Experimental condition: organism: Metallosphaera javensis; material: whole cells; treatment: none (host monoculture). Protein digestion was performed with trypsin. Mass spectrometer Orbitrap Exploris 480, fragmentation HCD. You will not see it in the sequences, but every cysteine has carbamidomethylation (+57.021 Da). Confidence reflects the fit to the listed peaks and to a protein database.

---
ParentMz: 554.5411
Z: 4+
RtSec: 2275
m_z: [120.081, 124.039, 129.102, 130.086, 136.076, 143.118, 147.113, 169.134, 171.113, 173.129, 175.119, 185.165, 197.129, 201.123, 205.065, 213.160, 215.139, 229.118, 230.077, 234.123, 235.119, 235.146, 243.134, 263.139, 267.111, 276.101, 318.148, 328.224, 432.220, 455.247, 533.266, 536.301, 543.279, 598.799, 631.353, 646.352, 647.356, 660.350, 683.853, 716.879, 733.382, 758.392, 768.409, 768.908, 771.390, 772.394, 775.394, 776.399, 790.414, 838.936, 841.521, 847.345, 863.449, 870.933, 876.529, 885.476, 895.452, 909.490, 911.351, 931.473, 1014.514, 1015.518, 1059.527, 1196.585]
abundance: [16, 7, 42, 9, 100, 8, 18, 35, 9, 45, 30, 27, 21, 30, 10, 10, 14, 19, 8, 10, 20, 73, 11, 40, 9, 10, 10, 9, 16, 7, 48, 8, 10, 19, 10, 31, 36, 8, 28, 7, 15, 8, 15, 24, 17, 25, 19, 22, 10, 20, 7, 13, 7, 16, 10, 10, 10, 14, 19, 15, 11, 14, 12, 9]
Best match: VYVLGM[Oxidation]AVGIHQYHQS[Formyl]QLK
ID confidence: good, 85%
Calculated monoisotopic mass: 2214.1256 Da | Matched intensity: 39% | Bond coverage: 11 of 18 | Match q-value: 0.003 | Neutral mass: 2214.135 Da | Order not fixed by the main ion series: V1-Y2, V3-L4, G5-M6, G9-I10, Q15-L18
Peak annotations: y1 at 147.11; y5 at 631.35; y6 at 768.41; y7 at 931.47; y8 at 1059.53; y9 at 1196.59; y9++ at 598.80; y11++ at 683.85; y12++ at 733.38; y13++ at 768.91; y15++ at 870.93; b2 at 263.14; y1-H2O at 129.10; y1-NH3 at 130.09; y15-CH4SO++ at 838.94; a2 at 235.15; internal LGM[Oxidation] at 318.15; immonium Y at 136.08